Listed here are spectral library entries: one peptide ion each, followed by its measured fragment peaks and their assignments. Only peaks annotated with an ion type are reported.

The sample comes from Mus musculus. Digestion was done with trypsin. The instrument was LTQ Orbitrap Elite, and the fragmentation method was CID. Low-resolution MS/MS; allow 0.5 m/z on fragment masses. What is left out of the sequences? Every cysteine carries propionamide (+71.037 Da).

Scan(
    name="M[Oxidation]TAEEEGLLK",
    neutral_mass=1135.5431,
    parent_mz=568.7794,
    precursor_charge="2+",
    Mz=[221.08, 231.11, 249.13, 260.22, 320.17, 373.29, 430.19, 449.18, 560.17, 688.50, 707.21, 817.47, 859.44, 877.27, 888.65, 889.77, 989.62],
    RelativeIntensity=[2328, 1664, 10000, 5171, 2439, 1924, 3755, 2285, 4878, 2200, 939, 5347, 1307, 935, 5234, 1599, 1877],
    ann=["a2", "b2-H2O", "b2", "y2", "b3", "y3", "y4", "b4", "p-H2O 2+", "y6", "b6", "y7", "b8-H2O", "b8", "y8", "y8 isotope", "y9"]
)
Confidence: 99%